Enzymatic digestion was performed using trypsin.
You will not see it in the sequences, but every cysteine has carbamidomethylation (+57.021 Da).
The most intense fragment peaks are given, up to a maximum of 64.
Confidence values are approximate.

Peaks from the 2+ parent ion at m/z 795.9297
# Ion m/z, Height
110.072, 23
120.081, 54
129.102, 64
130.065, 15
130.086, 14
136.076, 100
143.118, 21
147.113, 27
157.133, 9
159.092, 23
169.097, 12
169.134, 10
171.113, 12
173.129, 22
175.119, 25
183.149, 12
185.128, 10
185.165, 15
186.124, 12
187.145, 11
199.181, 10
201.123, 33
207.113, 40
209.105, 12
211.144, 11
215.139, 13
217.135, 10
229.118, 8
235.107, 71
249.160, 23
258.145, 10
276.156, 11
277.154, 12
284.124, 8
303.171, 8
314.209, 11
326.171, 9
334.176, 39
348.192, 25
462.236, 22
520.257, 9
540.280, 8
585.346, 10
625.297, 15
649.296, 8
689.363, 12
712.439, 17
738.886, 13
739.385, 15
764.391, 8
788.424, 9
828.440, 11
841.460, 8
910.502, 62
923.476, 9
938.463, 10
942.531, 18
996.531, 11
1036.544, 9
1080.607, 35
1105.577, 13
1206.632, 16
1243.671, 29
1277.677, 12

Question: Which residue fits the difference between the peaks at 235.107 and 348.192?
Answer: The match is leucine or isoleucine (L/I): gap 113.085, residue mass 113.084.

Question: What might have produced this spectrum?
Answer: AYLYGLPLDFYKK (very high)

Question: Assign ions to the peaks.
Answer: 136.08 is immonium Y | 235.11 is b2 | 129.10 is y1-H2O | 910.50 is y7 | 120.08 is immonium F | 207.11 is a2 | 334.18 is int. LYG | 1080.61 is y9 | 1243.67 is y10 | 147.11 is y1 | 348.19 is b3 | 130.09 is y1-NH3 | 326.17 is int. PLD
Likely also present: SILATYTEPLVEVR (2+, m/z 795.94): 175.12 is y1 | 201.12 is b2 | 314.21 is b3 | 712.44 is y6 | 1206.63 is y10 | 1277.68 is y11